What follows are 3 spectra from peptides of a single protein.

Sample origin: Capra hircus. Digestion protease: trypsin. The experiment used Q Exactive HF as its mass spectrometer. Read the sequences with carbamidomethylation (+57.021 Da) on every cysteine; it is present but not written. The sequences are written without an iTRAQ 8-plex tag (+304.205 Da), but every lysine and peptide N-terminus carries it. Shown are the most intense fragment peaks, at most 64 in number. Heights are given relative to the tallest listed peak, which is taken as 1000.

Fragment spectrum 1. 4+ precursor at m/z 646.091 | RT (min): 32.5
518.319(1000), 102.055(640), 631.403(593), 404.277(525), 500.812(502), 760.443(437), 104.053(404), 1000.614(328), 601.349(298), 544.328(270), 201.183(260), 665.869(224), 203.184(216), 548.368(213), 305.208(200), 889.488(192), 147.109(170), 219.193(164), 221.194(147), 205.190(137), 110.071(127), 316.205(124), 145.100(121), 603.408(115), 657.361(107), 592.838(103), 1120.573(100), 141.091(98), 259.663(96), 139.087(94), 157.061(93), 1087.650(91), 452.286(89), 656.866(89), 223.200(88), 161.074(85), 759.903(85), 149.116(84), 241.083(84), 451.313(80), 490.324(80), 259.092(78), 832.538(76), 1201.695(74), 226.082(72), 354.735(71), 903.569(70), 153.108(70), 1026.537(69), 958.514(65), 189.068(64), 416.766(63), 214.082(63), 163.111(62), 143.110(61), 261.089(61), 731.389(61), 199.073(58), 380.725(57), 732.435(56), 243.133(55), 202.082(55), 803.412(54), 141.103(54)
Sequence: VNLEESSGMENSPAGARPK
Estimated confidence: 99%
Peak labels:
y1 451.313
y2 548.368
y5 832.538
y5²⁺ 416.766
y6 903.569
y6²⁺ 452.286
y7 1000.614
y7²⁺ 500.812
y8 1087.650
y8²⁺ 544.328
y9 1201.695
y9²⁺ 601.349
y10²⁺ 665.869
y11²⁺ 731.389
y12²⁺ 759.903
y13²⁺ 803.412
b1 404.277
b2 518.319
b3 631.403
b4 760.443
b5 889.488
b8 1120.573
y9-NH3²⁺ 592.838
y10-H2O²⁺ 656.866
y10-NH3²⁺ 657.361
b6-H2O 958.514
a2 490.324
a3 603.408
int. GM-CO 161.074
int. GM 189.068
int. NS 202.082
int. EE-H2O 241.083
int. LE 243.133
int. EE 259.092
int. ME 261.089
immonium E 102.055
immonium M 104.053
cleaved tag 305.208

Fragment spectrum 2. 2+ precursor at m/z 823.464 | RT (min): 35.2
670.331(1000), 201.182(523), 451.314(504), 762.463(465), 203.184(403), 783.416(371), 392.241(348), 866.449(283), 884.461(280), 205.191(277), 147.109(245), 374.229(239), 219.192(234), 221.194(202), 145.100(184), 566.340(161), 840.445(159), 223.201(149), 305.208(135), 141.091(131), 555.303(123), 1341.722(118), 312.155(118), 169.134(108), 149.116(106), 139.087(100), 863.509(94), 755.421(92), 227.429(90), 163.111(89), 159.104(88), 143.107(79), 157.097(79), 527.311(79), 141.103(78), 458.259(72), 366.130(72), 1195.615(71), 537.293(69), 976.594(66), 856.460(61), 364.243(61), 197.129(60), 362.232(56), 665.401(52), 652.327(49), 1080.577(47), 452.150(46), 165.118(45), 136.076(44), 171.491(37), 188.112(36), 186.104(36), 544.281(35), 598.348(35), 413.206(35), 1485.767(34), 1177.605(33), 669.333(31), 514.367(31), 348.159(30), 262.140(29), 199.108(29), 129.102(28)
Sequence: SYDLTPVDK
Estimated confidence: 99%
Peak labels:
y1 451.314
y2 566.340
y3 665.401
y4 762.463
y5 863.509
y6 976.594
b1 392.241
b2 555.303
b3 670.331
b4 783.416
b5 884.461
b7 1080.577
b8 1195.615
b2-H2O 537.293
b3-H2O 652.327
b5-H2O 866.449
b8-H2O 1177.605
a1 364.243
a2 527.311
a4 755.421
a5 856.460
int. PV-CO 169.134
int. PV 197.129
int. TP 199.108
int. PVD 312.155
immonium Y 136.076
cleaved tag 305.208

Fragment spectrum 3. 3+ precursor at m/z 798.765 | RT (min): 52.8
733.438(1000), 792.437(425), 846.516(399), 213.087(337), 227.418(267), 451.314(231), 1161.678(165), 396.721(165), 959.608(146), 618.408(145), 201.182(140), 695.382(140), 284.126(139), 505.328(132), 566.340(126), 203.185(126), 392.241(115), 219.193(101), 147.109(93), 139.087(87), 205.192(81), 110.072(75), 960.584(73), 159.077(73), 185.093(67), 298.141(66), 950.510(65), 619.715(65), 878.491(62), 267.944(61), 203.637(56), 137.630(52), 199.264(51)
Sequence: SLLDIISDPDAGTPEDK
Estimated confidence: 99%
Peak labels:
y1 451.314
y2 566.340
y3 695.382
y4 792.437
y4²⁺ 396.721
y6 950.510
b1 392.241
b2 505.328
b3 618.408
b4 733.438
b5 846.516
b6 959.608
int. GT 159.077
int. DP 213.087

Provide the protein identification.
Sec1 family domain-containing protein 1 (SCFD1, A0A452FXC0).

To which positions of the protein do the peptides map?
VNLEESSGMENSPAGARPK (291-309), SYDLTPVDK (315-323), SLLDIISDPDAGTPEDK (436-452).

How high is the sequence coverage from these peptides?
45 of 641 residues covered (7%).